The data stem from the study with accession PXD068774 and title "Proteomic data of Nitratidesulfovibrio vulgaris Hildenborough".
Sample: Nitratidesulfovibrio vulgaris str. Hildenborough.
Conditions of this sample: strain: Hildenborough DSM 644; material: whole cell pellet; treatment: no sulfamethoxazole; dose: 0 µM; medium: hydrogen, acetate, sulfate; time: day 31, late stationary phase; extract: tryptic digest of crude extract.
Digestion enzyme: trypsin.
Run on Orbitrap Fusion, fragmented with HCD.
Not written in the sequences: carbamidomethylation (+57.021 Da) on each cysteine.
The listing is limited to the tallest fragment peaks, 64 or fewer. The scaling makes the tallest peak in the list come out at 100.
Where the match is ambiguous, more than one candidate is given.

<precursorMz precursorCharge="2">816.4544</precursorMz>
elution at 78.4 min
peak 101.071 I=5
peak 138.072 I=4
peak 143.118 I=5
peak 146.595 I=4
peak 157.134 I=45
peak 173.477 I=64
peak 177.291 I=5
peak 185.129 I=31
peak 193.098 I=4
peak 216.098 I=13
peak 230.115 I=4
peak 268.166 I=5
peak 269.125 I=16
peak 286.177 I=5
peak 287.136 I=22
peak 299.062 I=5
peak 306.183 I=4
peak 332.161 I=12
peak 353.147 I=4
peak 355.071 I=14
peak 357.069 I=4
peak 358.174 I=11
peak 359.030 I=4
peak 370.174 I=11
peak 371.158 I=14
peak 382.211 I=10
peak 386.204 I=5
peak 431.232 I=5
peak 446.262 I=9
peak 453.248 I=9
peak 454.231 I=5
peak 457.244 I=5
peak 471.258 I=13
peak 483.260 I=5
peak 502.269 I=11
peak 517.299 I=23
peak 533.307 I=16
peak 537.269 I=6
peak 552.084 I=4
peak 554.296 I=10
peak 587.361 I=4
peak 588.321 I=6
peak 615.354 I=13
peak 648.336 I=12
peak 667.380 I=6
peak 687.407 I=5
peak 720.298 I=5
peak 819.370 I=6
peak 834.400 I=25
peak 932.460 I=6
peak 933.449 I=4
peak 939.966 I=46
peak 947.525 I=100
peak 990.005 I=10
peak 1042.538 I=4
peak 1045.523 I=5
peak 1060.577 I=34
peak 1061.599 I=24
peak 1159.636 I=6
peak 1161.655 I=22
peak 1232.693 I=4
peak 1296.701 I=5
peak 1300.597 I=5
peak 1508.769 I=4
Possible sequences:
#1 ALTNATLPYAVALADK 99%
Modified residues: none | Monoisotopic mass: 1630.8930 Da | Error: +0.8 ppm | Matched intensity: 47% | From protein: Alanine dehydrogenase (ald, Q72EK7) | Location: 312-327 | Species: Nitratidesulfovibrio vulgaris | Observed mass: 1630.894 Da | Stretches of unproven order: A1-L2, T6-L7, P8-Y9, A10-V11, L13-K16
Explained peaks:
y4: 446.262
y5 +A: 517.299
y7 +AV: 687.407
y9 +PY: 947.525
y11 +TL: 1161.655
y12 +A: 1232.693
b2 +AL: 185.129
b3 +T: 286.177
b5 +NA: 471.258
b3-H2O: 268.166
b4-H2O: 382.211
b5-H2O: 453.248
b5-NH3: 454.231
b6-H2O: 554.296
b7-H2O: 667.380
a2: 157.134
internal TNA-H2O: 269.125
internal TNA: 287.136
internal PYA: 332.161
internal PYAV: 431.232
internal PYAVA: 502.269
internal PYAVAL: 615.354